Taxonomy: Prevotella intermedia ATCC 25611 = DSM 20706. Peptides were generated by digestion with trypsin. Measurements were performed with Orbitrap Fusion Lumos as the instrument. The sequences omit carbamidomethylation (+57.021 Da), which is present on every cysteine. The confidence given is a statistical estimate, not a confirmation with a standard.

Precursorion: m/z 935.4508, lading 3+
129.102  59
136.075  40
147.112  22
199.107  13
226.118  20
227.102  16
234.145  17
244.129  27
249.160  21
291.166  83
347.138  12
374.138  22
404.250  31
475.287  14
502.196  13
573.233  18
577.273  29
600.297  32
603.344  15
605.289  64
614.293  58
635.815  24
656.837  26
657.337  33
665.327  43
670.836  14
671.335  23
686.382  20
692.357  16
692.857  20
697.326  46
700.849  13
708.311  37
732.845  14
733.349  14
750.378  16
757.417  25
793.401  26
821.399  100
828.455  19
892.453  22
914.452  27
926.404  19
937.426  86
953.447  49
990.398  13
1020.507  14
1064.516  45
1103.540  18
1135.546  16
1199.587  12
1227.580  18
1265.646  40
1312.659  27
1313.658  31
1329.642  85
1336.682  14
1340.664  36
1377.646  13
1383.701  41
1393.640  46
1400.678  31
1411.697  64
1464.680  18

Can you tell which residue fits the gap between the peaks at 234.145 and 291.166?
Between the peaks lies a gap of 57.021, matching glycine (G), for which the residue mass is 57.021.

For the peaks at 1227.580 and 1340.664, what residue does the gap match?
Measured gap 113.084 versus residue mass 113.084: a match to leucine or isoleucine (L/I).

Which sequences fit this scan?
1) RYQEMIDKYIAPEM(ox)QAAM(ox)QAIGSK [confident, 99%]

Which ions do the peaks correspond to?
129.102 y1-H2O, 136.075 imm(Y), 147.112 y1, 199.107 int. PE-CO, 227.102 int. PE, 234.145 y2, 244.129 int. DK, 291.166 y3, 347.138 int. M(ox)QA, 374.138 int. PEM(ox), 404.250 y4, 475.287 y5, 502.196 int. PEM(ox)Q, 573.233 int. PEM(ox)QA, 577.273 b4, 603.344 y6, 605.289 b9-H2O^2, 614.293 b9^2, 665.327 y13-CH4SO^2, 670.836 b10^2, 686.382 y7-CH4SO, 697.326 y13^2, 700.849 y14-CH4SO^2, 708.311 b5, 732.845 y14^2, 733.349 y7-NH3, 750.378 y7, 757.417 y8-CH4SO, 793.401 a6, 821.399 b6, 828.455 y9-CH4SO, 892.453 y9, 1020.507 y10, 1064.516 b8, 1199.587 a9, 1227.580 b9, 1329.642 y13-CH4SO, 1340.664 b10, 1383.701 a11, 1393.640 y13, 1400.678 y14-CH4SO, 1411.697 b11, 1464.680 y14

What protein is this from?
YfhO family protein (CTM58_01005, A0A2M8TS86), residues 614 to 637 (not unique: other genes encoding it, 10).

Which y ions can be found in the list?
y1, y2, y3, y4, y5, y6, y7, y9, y10, y13 and y14.

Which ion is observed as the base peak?
What appears at m/z 821.399 is b6, namely the first 6 residues (RYQEMI), charge 1+.